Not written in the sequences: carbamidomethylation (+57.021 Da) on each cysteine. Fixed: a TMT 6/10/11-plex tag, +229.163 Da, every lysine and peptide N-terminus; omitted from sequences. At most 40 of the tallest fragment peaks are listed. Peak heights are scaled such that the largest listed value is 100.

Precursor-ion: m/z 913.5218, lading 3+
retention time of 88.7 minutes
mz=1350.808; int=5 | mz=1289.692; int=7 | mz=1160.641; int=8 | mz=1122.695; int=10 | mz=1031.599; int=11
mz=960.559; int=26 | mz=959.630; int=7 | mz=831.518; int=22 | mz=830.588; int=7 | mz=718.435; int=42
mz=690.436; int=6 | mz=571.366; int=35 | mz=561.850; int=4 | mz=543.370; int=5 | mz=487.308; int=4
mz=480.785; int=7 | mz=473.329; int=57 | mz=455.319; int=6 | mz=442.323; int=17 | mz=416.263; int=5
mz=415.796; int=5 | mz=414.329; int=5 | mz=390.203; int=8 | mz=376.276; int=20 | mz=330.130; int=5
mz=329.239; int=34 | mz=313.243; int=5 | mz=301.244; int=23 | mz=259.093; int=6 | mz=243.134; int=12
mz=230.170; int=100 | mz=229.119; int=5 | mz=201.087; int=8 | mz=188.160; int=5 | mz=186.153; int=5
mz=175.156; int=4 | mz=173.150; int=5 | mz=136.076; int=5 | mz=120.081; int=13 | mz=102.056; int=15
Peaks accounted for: y1 +K 376.276 | y2 +P 473.329 | y3 +K 830.588 | y3²⁺ 415.796 | y4 +E 959.630 | y5 +Y 1122.695 | y5²⁺ 561.850 | y7 +EV 1350.808 | b1 +V 329.239 | b2 +I 442.323 | b3 +E 571.366 | b4 +F 718.435 | b5 +L 831.518 | b6 +E 960.559 | b7 +A 1031.599 | b8 +E 1160.641 | b9 +E 1289.692 | y2-H2O 455.319 | a1 301.244 | a2 414.329 | a3 543.370 | a4 690.436 | internal EA 201.087 | internal EV 229.119 | internal IE 243.134 | internal EE 259.093 | internal EAE 330.130 | internal IEF 390.203 | internal EK 487.308 | immonium E 102.056 | immonium F 120.081 | immonium Y 136.076 | tag ion 230.170
ID: VIEFLEAEEVEVYEKPK (99%)
Molecular formula: C119[13C]12H207N22[15N]3O37
Theoretical neutral mass: 2737.5398 Da
Mass error: +1.4 ppm
Backbone bonds with an ion: 15 of 16
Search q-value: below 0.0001
Protein's organism: Mus musculus
Precursor neutral mass: 2737.544 Da
Order not shown by the fragments: E11-V12

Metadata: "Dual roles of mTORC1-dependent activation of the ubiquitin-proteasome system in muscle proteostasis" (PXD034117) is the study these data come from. Source organism: Mus musculus. Sample details: material: skeletal muscle. Enzyme: trypsin. Note that the instrument was Q Exactive HF.